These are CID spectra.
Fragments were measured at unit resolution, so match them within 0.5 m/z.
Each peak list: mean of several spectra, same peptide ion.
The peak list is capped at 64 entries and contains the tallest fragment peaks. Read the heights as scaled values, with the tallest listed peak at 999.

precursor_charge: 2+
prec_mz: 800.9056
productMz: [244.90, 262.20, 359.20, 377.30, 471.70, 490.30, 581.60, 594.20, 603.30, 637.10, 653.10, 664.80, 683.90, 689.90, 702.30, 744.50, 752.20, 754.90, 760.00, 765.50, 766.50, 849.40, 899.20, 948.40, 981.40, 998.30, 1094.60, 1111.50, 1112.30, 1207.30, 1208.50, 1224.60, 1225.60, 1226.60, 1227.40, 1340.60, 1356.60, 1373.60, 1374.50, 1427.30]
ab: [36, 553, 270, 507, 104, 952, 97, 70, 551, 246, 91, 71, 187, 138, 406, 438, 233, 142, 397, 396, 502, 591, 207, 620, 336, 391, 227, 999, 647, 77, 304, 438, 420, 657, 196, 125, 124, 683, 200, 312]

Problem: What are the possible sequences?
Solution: NIFDYVM(+15.99)VLLDSR
Confidence in the match: 99%

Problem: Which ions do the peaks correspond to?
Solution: y(2)+ = 262.20 | y(3)+ = 377.30 | y(5)+ = 603.30 | y(6)+ = 702.30 | y(7)+ = 849.40 | y(8)+ = 948.40 | y(9)+ = 1111.50 | y(10)+ = 1226.60 | y(11)+ = 1373.60 | b(5)+ = 653.10 | b(6)+ = 752.20 | b(7)+ = 899.20 | b(8)+ = 998.30 | b(10)+ = 1224.60 | y(2)-NH3+ = 244.90 | y(3)-H2O+ = 359.20 | y(11)-NH3+ = 1356.60 | b(10)-NH3+ = 1207.30 | y(4)+ or b(4)+ = 490.30 | y(9)-NH3+ or b(9)-NH3+ = 1094.60 | y(9)+ M+1 = 1112.30 | b(10)+ M+1 = 1225.60 | y(10)+ M+1 = 1227.40 | y(11)+ M+1 = 1374.50

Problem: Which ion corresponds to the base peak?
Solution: m/z: 1111.50 | Ion: y(9)+ | Description: the last 9 residues (YVMVLLDSR), charge 1+

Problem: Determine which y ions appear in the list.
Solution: y2, y3, y5, y6, y7, y8, y9, y10 and y11.

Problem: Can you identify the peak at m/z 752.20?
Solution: The ion observed at m/z 752.20 is b(6)+. It represents the first 6 residues (NIFDYV), charge 1+.